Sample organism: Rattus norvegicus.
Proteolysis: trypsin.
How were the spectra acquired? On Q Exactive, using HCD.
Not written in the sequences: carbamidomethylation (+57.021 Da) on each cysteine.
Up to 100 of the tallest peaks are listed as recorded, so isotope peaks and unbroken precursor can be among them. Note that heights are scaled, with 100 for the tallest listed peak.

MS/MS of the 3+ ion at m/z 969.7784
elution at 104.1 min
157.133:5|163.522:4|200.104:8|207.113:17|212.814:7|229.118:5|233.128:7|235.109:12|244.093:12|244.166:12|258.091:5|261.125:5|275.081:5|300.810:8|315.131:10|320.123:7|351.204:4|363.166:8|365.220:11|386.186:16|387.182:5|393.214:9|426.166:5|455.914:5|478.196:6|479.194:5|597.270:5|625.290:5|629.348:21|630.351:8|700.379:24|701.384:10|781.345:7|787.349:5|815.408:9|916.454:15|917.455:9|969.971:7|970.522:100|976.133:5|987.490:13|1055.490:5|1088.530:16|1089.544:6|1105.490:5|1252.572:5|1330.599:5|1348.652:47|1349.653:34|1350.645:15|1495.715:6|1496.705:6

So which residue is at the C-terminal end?
It is lysine (K).

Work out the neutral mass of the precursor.
2906.313 Da, calculated as (m/z − 1.00728) × 3.

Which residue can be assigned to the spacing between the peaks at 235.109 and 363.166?
Observed 128.057, residue mass 128.059, matched to glutamine (Q).

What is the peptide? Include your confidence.
YAQDFGVVEENCFPYTATDAPCKPK (prob. 90%)

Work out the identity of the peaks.
internal AQ	200.104
a2	207.113
internal VE	229.118
internal PY-CO	233.128
b2	235.109
internal QD	244.093
y2	244.166
internal PC	258.091
internal PY	261.125
internal NC	275.081
internal AQD	315.131
internal DFG	320.123
b3	363.166
internal PCK	386.186
b4	478.196
y5	629.348
y5 isotope	630.351
y6	700.379
y6 isotope	701.384
b7	781.345
y7	815.408
y8	916.454
y8 isotope	917.455
y9	987.490
y10	1088.530
b11	1252.572
y12	1348.652
y12 isotope	1349.653
y12 2nd isotope	1350.645
y13	1495.715

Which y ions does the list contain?
y2, y5, y6, y7, y8, y9, y10, y12 and y13.

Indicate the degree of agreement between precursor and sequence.
The theoretical m/z is 969.7703, which gives an error of +8.3 ppm.

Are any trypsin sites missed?
Missed sites: 0.

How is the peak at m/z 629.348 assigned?
At m/z 629.348 the ion is y5, which denotes the last 5 residues (PCKPK), charge 1+.